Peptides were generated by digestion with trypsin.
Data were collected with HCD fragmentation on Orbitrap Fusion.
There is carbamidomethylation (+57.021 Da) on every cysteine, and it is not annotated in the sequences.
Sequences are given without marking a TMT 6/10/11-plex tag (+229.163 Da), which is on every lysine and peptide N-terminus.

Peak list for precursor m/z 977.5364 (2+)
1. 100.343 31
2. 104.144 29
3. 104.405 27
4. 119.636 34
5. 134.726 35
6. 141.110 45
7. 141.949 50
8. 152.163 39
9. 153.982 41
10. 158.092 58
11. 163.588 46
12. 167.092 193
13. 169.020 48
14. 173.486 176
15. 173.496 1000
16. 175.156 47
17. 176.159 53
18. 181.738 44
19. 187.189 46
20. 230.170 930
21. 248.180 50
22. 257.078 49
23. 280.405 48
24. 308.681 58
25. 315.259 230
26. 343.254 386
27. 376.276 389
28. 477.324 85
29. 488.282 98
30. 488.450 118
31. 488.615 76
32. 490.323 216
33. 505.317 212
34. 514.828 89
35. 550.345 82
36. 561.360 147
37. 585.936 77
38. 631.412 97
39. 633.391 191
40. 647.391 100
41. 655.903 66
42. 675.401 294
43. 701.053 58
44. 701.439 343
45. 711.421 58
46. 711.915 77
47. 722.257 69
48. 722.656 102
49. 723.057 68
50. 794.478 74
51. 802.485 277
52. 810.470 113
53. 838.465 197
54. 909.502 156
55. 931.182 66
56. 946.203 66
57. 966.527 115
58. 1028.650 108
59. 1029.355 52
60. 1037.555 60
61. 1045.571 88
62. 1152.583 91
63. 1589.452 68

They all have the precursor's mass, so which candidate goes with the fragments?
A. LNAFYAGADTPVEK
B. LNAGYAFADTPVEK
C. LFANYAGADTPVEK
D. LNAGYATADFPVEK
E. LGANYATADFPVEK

The answer is C. Totals of matched b and y ions: 12 for A, 8 for B, 14 for C, 4 for D and 4 for E.

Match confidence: very high
Identified fragments:
m/z 376.276: y1
m/z 505.317: y2
m/z 701.439: y4
m/z 802.485: y5
m/z 1045.571: y8
m/z 343.254: b1
m/z 490.323: b2
m/z 561.360: b3
m/z 675.401: b4
m/z 838.465: b5
m/z 909.502: b6
m/z 966.527: b7
m/z 1037.555: b8
m/z 1152.583: b9
m/z 315.259: a1
m/z 810.470: a5
m/z 230.170: cleaved tag